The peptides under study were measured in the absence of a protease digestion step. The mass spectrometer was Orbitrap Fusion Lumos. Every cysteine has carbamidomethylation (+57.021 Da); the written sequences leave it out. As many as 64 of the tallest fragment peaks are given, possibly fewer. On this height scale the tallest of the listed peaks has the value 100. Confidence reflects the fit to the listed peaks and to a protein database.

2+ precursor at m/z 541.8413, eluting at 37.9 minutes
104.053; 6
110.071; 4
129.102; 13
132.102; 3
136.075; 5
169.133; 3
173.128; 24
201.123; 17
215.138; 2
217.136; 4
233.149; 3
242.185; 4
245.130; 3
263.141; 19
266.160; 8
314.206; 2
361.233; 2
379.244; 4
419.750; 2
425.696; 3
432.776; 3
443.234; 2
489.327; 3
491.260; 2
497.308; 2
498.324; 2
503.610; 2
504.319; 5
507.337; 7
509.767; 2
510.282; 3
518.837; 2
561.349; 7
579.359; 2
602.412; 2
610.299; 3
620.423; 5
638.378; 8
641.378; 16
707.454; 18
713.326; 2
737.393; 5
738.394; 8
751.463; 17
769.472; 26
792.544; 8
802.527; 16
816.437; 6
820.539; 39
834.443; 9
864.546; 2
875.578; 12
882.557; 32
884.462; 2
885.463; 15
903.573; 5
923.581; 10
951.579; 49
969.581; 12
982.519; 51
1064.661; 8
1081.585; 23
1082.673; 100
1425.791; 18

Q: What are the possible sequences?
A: SLIKHKIML
Probability: 99%
Other candidates: n/a

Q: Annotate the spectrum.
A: 132.102 [y1], 263.141 [y2], 504.319 [y4], 641.378 [y5], 769.472 [y6], 882.557 [y7], 498.324 [y8++], 201.123 [b2], 314.206 [b3], 579.359 [b5], 707.454 [b6], 820.539 [b7], 951.579 [b8], 245.130 [y2-H2O], 561.349 [b5-H2O], 802.527 [b7-H2O], 173.128 [a2], 792.544 [a7], 923.581 [a8], 1082.673 [precursor], 242.185 [internal-IK], 266.160 [internal-KH], 379.244 [internal-IKH], 507.337 [internal-IKHK], 510.282 [internal-HKIM], 104.053 [imm. M], 110.071 [imm. H]

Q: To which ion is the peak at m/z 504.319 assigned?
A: What appears at m/z 504.319 is y4, namely the last 4 residues (KIML), charge 1+.

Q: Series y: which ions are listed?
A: y1, y2, y4, y5, y6, y7 and y8.